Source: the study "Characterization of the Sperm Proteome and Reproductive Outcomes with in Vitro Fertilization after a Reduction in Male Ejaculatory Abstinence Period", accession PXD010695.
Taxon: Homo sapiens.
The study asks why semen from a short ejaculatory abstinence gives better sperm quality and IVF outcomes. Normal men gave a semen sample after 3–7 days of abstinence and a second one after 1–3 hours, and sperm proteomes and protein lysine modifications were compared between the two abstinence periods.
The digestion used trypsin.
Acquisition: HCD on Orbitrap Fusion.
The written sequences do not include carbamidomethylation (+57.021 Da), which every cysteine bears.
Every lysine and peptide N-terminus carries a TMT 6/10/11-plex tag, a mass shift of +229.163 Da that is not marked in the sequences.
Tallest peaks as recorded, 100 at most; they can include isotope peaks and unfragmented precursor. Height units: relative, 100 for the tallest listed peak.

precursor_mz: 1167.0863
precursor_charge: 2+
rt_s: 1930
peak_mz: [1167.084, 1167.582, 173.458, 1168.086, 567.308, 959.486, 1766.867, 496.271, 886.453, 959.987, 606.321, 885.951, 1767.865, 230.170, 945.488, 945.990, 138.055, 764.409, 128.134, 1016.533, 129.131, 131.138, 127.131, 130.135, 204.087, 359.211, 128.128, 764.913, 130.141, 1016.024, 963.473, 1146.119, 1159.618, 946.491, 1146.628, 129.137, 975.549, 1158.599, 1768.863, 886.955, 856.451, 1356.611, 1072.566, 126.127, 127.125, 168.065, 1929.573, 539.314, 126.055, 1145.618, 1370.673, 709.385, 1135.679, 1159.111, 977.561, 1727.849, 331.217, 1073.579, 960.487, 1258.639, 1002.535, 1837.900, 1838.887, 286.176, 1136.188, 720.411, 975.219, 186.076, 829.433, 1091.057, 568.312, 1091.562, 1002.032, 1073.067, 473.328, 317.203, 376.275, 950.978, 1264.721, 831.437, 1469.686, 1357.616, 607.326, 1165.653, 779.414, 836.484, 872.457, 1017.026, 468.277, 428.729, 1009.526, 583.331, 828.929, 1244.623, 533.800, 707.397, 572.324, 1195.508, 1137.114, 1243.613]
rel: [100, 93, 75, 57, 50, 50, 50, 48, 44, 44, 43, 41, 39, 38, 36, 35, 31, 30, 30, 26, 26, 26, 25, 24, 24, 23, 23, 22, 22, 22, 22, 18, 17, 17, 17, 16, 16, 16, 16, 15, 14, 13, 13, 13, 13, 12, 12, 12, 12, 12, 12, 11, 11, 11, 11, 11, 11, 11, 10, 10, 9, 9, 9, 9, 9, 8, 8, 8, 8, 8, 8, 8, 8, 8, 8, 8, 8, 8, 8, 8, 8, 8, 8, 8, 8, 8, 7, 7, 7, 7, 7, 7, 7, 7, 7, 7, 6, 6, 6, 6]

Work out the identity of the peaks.
- y6, 606.321
- y9, 963.473
- y12, 1356.611
- y13, 1469.686
- y16, 1766.867
- y17, 1837.900
- b1, 359.211
- b2, 496.271
- b3, 567.308
- b7, 977.561
- b13, 1727.849
- a1, 331.217
- a2, 468.277
- a3, 539.314
- p++, 1167.084
- cleaved tag, 230.170
- reporter, 126.127
- reporter, 127.125
- reporter, 127.131
- reporter, 128.128
- reporter, 128.134
- reporter, 129.131
- reporter, 129.137
- reporter, 130.135
- reporter, 130.141
- reporter, 131.138
- b3 M+1, 568.312
- y6 M+1, 607.326
- p++ M+1, 1167.582
- p++ M+2, 1168.086
- y12 M+1, 1357.616
- y16 M+1, 1767.865
- y16 M+2, 1768.863

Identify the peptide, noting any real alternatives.
EHAPSIIFMDEIDSIGSSR, confident

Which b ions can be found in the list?
b1, b2, b3, b7 and b13.

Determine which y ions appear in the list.
y6, y9, y12, y13, y16 and y17.

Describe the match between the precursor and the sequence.
Calc. m/z 1167.0859, error +0.4 ppm.